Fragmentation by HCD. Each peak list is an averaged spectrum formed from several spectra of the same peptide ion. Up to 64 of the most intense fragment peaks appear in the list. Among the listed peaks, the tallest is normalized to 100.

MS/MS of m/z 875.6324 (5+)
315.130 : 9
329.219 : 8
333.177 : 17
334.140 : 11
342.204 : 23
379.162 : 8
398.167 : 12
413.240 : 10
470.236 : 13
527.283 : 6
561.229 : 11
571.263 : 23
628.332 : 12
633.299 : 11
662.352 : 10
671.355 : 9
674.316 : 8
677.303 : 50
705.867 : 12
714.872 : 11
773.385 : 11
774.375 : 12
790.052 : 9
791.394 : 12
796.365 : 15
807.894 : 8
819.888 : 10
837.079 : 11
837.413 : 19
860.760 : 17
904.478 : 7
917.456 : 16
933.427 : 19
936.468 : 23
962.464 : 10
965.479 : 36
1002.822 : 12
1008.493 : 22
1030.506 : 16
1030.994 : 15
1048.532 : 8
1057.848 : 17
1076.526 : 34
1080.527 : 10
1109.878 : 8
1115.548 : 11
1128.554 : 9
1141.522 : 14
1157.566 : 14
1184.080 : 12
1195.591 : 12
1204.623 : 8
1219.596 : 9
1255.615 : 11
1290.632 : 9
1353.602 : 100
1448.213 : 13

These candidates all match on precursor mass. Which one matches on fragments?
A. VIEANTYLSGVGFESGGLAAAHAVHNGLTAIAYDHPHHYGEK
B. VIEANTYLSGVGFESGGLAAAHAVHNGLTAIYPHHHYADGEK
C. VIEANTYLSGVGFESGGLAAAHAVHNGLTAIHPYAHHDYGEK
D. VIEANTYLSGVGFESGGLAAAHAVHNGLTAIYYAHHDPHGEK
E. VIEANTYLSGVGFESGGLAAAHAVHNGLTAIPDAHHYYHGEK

The peptide is VIEANTYLSGVGFESGGLAAAHAVHNGLTAIPDAHHYYHGEK (E). The number of matched b and y ions is 27 for A, 26 for B, 26 for C, 27 for D and 32 for E.

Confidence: 0.99
Fragment ions: y11 = 1353.60, y11²⁺ = 677.30, y28³⁺ = 965.48, y31³⁺ = 1076.53, b3 = 342.20, y9²⁺ = 571.26, y27³⁺ = 936.47, y29³⁺ = 1008.49, y7 = 933.43, y23³⁺ iso1 = 837.41, y3 = 333.18, y24³⁺ = 860.76, y18²⁺ = 1030.51, y26³⁺ = 917.46, y6 = 796.37, y18²⁺ iso1 = 1030.99, y34³⁺ = 1157.57, y9 = 1141.52, y4 = 470.24, b7-NH3 = 774.38, b7 = 791.39, b6 = 628.33, y21²⁺ = 1184.08, int. GFE = 334.14, y5 = 633.30, y20²⁺ = 1115.55, y23³⁺ = 837.08, b7-H2O = 773.39, b4 = 413.24, y14²⁺ = 819.89, y24²⁺ = 1290.63, y33³⁺ = 1128.55, int. EAN = 315.13, y22²⁺ = 1219.60, int. NTY = 379.16, b10 = 1048.53, b12 = 1204.62, b8 = 904.48, b5 = 527.28